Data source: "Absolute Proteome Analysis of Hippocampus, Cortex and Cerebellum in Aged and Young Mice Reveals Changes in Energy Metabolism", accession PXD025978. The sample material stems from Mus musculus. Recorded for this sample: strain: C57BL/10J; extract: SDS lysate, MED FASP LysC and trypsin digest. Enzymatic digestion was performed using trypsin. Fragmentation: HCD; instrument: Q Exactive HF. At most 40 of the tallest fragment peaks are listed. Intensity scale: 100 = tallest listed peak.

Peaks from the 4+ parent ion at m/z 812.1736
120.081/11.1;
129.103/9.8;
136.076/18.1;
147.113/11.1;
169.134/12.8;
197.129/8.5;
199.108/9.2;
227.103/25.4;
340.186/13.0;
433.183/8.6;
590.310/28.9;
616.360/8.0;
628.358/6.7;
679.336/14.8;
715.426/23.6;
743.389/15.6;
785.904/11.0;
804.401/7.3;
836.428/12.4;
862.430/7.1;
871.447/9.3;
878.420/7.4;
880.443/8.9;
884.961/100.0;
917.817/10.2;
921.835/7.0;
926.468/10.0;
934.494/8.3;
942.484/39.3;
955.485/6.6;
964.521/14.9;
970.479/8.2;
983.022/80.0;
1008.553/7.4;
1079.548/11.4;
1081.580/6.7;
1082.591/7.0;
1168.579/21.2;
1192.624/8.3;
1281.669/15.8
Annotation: 785.90 (y16++), 836.43 (y17++), 884.96 (y18++), 590.31 (y18+++), 934.49 (y19++), 983.02 (y20++), 628.36 (b6), 743.39 (b7), 871.45 (b9), 942.48 (b10), 1168.58 (b12), 1281.67 (b13), 169.13 (int(PV-CO)), 197.13 (int(PV)), 199.11 (int(PT)), 227.10 (int(PE)), 340.19 (int(PEL))
Candidate peptides:
#1 AMRGIVN(+0.98)GAAPELPVPTGGPMAGAREQALAVSR | 0.90
PTMs: deamidation on N7 | Calculated monoisotopic mass: 3244.6809 Da | Error: -4.8 ppm | Matched intensity: 64% | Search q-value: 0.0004 | From protein: V-type proton ATPase subunit B, brain isoform (Atp6v1b2, P62814) | Position in protein: 5-37 | Species: Mus musculus | Measured neutral mass: 3244.665 Da | Order not shown by the fragments: A1-V6, G8-A9, P11-E12, G18-R33